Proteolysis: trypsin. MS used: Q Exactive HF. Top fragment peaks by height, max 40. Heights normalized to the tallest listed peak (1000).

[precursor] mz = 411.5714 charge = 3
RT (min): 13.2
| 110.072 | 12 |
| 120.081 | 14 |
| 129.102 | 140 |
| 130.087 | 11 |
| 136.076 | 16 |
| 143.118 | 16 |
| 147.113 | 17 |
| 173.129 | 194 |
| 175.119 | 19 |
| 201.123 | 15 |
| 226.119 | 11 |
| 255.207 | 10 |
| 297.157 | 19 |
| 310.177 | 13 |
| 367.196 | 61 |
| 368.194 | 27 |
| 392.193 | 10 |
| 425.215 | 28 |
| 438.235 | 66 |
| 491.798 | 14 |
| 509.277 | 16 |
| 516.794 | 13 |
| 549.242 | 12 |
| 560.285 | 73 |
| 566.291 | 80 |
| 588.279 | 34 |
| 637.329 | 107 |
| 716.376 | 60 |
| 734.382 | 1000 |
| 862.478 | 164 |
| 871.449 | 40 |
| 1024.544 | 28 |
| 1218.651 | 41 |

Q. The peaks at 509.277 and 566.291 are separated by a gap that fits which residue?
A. That is a gap of 57.014, so it matches glycine (G) (residue mass 57.021).

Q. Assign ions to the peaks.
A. y1-H2O = 129.10, y1-NH3 = 130.09, immonium Y = 136.08, y1 = 147.11, a2 = 173.13, b2 = 201.12, internal PAG = 226.12, internal PAGA = 297.16, y2 = 310.18, y3 = 367.20, internal PAGAA = 368.19, internal PAGAAG = 425.22, y4 = 438.24, y5 = 509.28, y11²⁺ = 516.79, y6 = 566.29, y7 = 637.33, y8 = 734.38, y9 = 862.48

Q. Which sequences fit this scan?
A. SIGIKPAGAAGYK (very high)

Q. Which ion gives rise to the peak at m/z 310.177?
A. m/z 310.177 is y2: the last 2 residues (YK), charge 1+.

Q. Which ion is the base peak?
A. The ion y8 gives the peak at m/z 734.382; it corresponds to the last 8 residues (PAGAAGYK), charge 1+.